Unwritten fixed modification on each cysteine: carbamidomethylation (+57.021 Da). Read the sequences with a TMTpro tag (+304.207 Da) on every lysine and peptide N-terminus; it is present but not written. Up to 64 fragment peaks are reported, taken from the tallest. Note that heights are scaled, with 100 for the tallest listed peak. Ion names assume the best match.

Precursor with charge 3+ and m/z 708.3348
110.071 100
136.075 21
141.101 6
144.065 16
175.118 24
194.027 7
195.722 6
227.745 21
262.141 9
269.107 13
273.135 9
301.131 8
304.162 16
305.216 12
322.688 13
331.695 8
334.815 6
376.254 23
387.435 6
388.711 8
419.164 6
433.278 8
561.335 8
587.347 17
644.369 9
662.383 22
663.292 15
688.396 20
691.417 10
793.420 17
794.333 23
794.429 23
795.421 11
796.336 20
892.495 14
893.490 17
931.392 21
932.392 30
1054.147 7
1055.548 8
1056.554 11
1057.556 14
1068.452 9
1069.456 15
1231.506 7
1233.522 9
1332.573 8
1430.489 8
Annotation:
| m/z | ion |
|---|---|
| 110.071 | immonium H |
| 136.075 | immonium Y |
| 175.118 | y1 |
| 269.107 | HM internal |
| 273.135 | YH-28 internal |
| 301.131 | YH internal |
| 304.162 | y2 |
| 305.216 | cleaved tag |
| 433.278 | b1 |
| 561.335 | b2 |
| 644.369 | b3-18 |
| 662.383 | b3 |
| 663.292 | y5 |
| 793.420 | b4 |
| 794.333 | y6 |
| 892.495 | b5 |
| 931.392 | y7 |
| 1055.548 | b6 |
| 1068.452 | y8 |
| 1231.506 | y9 |
ID: QQTMVYHHMTEEER
Estimated confidence: 99%
Other possibilities: none
PTMs: only the fixed ones
Chemical formula: C83[13C]7H140N24[15N]2O29S2
Calculated monoisotopic mass: 2121.9896 Da
Precursor mass error: -3.3 ppm
Explained intensity: 51%
Bond coverage: 11 of 13
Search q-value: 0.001
From protein: Protein ITPRID2 (ITPRID2, P28290)
Residues: 985-998
Species: Homo sapiens
Residues whose order the peaks leave open: T10-E12

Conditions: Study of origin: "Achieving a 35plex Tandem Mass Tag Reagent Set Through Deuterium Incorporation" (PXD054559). Sample species: Homo sapiens. Sample conditions: material: cells. Proteins were subjected to digestion with trypsin. Ion dissociation was performed by HCD.